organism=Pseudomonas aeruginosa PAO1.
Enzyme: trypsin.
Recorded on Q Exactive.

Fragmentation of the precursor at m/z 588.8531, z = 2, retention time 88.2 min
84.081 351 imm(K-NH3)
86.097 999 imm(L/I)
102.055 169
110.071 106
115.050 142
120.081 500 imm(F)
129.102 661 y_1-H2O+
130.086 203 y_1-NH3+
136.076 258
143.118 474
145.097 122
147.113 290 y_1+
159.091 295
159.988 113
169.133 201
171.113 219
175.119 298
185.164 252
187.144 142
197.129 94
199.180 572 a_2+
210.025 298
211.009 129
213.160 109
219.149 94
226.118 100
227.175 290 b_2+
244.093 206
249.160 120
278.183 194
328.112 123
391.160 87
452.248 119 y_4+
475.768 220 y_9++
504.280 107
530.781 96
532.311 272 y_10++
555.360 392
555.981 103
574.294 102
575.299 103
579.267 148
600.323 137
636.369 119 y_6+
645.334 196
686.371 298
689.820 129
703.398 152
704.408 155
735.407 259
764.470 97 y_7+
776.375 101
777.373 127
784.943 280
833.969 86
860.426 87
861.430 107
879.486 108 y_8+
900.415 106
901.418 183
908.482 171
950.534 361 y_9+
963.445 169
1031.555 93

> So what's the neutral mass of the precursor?
1175.692 Da, which is the difference m/z − 1.00728 multiplied by 2.

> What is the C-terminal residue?
Lysine [K].

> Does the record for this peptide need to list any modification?
Modifications to report: none.

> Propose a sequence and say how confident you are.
{"LLADKAIASFK": 0.99}